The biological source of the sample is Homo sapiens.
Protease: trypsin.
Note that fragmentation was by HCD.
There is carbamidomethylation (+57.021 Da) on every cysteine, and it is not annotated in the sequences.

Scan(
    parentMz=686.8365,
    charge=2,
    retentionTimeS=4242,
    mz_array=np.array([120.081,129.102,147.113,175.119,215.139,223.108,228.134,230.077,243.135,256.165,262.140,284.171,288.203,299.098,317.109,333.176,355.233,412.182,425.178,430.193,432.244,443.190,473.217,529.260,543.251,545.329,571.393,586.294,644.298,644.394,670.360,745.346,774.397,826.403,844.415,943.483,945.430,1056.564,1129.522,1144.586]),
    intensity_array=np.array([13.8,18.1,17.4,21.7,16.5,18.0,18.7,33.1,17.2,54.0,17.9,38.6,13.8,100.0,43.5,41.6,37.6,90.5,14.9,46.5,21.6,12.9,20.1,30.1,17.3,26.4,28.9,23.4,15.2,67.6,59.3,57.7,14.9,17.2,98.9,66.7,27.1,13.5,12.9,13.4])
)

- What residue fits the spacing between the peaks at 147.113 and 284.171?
  The match is histidine (H): gap 137.058, residue mass 137.059.

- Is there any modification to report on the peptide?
  Yes. Mods: carbamylation on the N-terminus.

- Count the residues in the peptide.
  Its length is 13 residues.

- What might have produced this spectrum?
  {"(+43.01)-DASLVVTTSGDHK": "99%"}

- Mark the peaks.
  y1-H2O (129.102) | y1 (147.113) | b2 (230.077) | y2 (284.171) | b3-H2O (299.098) | b3 (317.109) | b4-H2O (412.182) | b4 (430.193) | b5 (529.260) | y5 (543.251) | y6 (644.298) | y7 (745.346) | y8-H2O (826.403) | y8 (844.415) | y9 (943.483) | y10 (1056.564)

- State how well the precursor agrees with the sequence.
  Theoretical m/z 686.8388; mass error -3.3 ppm.